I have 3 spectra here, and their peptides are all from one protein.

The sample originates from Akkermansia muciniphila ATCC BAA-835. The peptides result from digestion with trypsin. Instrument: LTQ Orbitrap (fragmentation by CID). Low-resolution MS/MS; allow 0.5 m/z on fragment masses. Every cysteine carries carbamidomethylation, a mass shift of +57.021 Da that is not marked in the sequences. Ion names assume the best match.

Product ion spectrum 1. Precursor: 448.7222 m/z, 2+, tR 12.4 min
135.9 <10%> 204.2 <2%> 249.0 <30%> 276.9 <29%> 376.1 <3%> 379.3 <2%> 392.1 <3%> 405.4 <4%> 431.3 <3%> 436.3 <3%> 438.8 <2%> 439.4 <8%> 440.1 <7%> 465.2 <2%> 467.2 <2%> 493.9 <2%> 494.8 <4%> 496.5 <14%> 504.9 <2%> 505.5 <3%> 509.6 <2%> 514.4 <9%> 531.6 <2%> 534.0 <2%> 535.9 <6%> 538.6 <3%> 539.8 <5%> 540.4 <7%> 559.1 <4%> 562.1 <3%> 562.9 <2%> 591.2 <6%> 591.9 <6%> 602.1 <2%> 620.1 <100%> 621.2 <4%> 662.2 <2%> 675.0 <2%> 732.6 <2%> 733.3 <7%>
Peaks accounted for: y4 376.1; y6 +DE 620.1; y7 +L 733.3; b2 +YL 276.9; b3 +D 392.1; y6-H2O 602.1; a2 249.0; precursor-H2O++ 439.4; y6 M+1 621.2
Ranked matches:
  YLDEATGK (confidence 99%)

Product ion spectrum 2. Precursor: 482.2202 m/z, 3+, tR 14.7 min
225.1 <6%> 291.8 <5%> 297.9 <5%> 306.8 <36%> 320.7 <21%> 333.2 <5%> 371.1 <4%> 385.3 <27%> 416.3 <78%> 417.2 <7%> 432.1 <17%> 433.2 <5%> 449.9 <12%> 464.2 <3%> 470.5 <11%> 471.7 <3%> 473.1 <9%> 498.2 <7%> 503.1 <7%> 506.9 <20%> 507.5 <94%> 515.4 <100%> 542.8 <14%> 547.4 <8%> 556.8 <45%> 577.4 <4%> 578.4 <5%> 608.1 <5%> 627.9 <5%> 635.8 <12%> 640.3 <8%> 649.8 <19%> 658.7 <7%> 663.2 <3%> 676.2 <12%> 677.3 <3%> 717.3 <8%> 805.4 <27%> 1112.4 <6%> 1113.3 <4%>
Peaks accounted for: y2 +WK 333.2; y3 +V 432.1; y4 +D 547.4; y5 +E 676.2; y6 +E 805.4; y8++ +SH 515.4; b4 416.3; b5 +S 503.1; b6 +H 640.3; b6++ 320.7; b7++ +E 385.3; b8++ +E 449.9; b9++ +D 507.5; b10 +V 1112.4; b10++ 556.8; b11++ +W 649.8; b9-H2O++ 498.2; b4 M+1 417.2; y3 M+1 433.2; y5 M+1 677.3; b10 M+1 1113.3
Ranked matches:
  SRGDSHEEDVWK (confidence 99%)

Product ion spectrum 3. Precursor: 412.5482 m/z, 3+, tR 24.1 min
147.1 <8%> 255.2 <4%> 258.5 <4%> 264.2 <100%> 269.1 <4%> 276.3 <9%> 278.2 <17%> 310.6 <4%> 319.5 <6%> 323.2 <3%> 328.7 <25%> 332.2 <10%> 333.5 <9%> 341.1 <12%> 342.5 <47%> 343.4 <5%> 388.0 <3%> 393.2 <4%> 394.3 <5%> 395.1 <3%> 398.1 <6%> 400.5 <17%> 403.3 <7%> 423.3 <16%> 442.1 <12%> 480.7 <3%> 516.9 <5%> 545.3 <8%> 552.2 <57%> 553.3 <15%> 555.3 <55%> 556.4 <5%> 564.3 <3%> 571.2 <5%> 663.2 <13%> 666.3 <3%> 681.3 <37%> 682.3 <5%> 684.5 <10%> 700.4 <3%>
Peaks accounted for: y1 +K 147.1; y2 +E 276.3; y3 +F 423.3; y4 +E 552.2; y5 +E 681.3; y5++ 341.1; b4 442.1; b5 +L 555.3; b5++ 278.2; b6 +E 684.5; b6++ 342.5; b8++ +EF 480.7; b9++ +E 545.3; y5-H2O++ 332.2; y4 M+1 553.3; b5 M+1 556.4; y5 M+1 682.3
Ranked matches:
  LRDGLEEFEK (confidence 99%)

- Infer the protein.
  Coagulation factor 5/8 type domain protein (Amuc_0803, B2UQA1).

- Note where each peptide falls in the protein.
  YLDEATGK (452-459), LRDGLEEFEK (645-654), SRGDSHEEDVWK (688-699).

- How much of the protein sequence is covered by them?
  Coverage by residue: 30 of 712 (4%).